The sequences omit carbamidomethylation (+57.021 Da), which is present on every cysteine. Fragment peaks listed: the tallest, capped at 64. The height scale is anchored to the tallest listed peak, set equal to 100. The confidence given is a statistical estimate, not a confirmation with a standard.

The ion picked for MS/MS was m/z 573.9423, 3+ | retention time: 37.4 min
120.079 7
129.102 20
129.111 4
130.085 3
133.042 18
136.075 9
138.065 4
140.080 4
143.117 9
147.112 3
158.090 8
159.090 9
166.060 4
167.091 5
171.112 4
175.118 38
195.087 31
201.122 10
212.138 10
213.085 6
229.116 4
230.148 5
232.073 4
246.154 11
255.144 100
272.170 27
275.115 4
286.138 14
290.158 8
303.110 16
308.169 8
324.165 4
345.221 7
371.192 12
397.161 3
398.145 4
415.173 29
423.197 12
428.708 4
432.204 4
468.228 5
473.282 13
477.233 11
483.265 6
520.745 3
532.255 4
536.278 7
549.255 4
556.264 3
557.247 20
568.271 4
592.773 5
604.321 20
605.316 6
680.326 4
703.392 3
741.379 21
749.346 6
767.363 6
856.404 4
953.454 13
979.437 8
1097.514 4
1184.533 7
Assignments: 175.118 (y1 +R) | 345.221 (y3 +AV) | 473.282 (y4 +Q) | 604.321 (y5 +M) | 741.379 (y6 +H) | 371.192 (y6²⁺) | 856.404 (y7 +D) | 428.708 (y7²⁺) | 953.454 (y8 +P) | 477.233 (y8²⁺) | 520.745 (y9²⁺ +S) | 1097.514 (y10 +G) | 549.255 (y10²⁺) | 1184.533 (y11 +S) | 592.773 (y11²⁺) | 195.087 (b2 +HG) | 308.169 (b3 +I) | 423.197 (b4 +D) | 536.278 (b5 +L) | 680.326 (b7 +SG) | 767.363 (b8 +S) | 979.437 (b10 +PD) | 158.090 (y1-NH3) | 468.228 (y8-H2O²⁺) | 290.158 (b3-H2O) | 749.346 (b8-H2O) | 167.091 (a2) | 568.271 (prec-NH3³⁺) | 143.117 (int(GI-CO)) | 171.112 (int(GI)) | 201.122 (int(LS)) | 213.085 (int(PD)) | 229.116 (int(ID)) | 286.138 (int(GID)) | 397.161 (int(HMQ))
Assignment: HGIDLSGSPDHMQAVR (99%)
Mods: none
Chemical formula: C71H114N24O24S
Matched intensity: 49%
From protein: Chaperone protein DnaK (dnaK, A0A0K2GIK4)
Stretches of unproven order: H1-G2, A14-V15

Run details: Sample from Nitrospira moscoviensis. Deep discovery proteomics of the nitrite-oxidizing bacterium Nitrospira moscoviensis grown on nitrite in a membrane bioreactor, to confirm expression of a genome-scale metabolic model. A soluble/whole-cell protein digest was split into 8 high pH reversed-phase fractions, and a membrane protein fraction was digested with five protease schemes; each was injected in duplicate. Sample details: run type: fraction series; strain: M-1; genome: NZ_CP011801.1; material: cells; medium: NOB mineral salts medium with nitrite; setting: membrane bioreactor, steady state; extract: soluble protein fraction, high pH reversed-phase fractionated; fraction: high pH fraction 4. The peptides result from digestion with trypsin. Data acquired on Q Exactive.